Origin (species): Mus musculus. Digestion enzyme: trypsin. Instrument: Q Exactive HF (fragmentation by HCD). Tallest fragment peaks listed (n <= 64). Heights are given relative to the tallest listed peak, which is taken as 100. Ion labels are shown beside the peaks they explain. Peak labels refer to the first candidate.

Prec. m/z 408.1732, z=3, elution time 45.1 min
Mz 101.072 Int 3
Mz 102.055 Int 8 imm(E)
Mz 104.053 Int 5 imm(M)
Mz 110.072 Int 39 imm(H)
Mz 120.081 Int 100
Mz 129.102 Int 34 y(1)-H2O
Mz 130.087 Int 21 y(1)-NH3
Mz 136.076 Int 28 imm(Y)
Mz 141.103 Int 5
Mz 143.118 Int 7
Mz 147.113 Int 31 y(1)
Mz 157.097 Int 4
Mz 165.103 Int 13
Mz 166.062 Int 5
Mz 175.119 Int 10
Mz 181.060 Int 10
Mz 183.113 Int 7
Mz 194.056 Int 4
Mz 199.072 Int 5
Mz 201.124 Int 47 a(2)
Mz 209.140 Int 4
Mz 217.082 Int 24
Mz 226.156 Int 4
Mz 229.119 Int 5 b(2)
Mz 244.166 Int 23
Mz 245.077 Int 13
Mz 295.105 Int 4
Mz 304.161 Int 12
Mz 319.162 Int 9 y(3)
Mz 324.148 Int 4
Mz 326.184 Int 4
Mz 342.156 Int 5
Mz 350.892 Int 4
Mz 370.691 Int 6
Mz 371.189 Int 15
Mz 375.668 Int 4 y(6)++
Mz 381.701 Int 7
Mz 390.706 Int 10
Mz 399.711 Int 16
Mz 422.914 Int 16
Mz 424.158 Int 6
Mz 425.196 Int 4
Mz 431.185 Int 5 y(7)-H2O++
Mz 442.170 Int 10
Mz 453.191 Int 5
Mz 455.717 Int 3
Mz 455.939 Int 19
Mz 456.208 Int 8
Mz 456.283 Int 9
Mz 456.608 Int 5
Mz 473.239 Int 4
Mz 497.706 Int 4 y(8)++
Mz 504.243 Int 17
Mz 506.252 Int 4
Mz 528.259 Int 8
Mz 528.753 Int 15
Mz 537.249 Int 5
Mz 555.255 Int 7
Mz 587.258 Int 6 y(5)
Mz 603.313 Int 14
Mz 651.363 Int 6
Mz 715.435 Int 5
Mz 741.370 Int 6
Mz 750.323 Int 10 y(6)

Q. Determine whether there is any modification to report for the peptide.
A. The answer is no.

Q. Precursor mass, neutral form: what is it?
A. 1221.498 Da; that is (m/z − 1.00728) times 3.

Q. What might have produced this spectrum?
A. DLDEYMHGDK [98%]

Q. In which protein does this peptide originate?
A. Phosphorylated adapter RNA export protein (Phax, Q9JJT9), residues 165 to 174.

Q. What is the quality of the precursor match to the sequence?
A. The theoretical m/z is 408.1730, which gives an error of +0.5 ppm.

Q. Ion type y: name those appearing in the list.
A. y1, y3, y5, y6 and y8.